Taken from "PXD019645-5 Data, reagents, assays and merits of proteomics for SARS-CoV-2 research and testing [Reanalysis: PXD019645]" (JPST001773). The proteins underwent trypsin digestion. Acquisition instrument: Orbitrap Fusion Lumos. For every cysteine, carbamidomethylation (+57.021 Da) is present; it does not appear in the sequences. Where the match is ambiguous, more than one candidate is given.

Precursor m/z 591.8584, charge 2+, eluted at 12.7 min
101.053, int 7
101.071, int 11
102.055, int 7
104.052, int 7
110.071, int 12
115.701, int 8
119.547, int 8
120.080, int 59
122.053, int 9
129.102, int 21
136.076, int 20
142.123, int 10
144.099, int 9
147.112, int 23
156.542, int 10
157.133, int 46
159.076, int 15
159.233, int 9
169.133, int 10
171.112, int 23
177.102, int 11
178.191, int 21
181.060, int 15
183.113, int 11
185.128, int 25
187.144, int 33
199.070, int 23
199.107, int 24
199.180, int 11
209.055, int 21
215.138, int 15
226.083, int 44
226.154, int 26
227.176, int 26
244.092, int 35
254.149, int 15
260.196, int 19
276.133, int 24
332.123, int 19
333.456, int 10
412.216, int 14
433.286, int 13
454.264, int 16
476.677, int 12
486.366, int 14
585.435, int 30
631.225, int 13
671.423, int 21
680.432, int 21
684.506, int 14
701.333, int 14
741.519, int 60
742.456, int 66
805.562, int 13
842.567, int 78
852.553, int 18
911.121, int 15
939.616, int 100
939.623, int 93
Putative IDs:
- ENPTGVVLLLK | 0.99
Modified residues: none; Monoisotopic mass: 1181.7020 Da; Intensity explained: 33%; Cleavages seen: 8 of 10; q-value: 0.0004; Precursor neutral mass: 1181.702 Da
Ion assignments: 102.055 a1 | 129.102 y1-H2O | 147.112 y1 | 226.083 b2-H2O | 244.092 b2 | 260.196 y2 | 454.264 int(PTGVV) | 486.366 y4 | 585.435 y5 | 684.506 y6 | 741.519 y7 | 842.567 y8 | 939.623 y9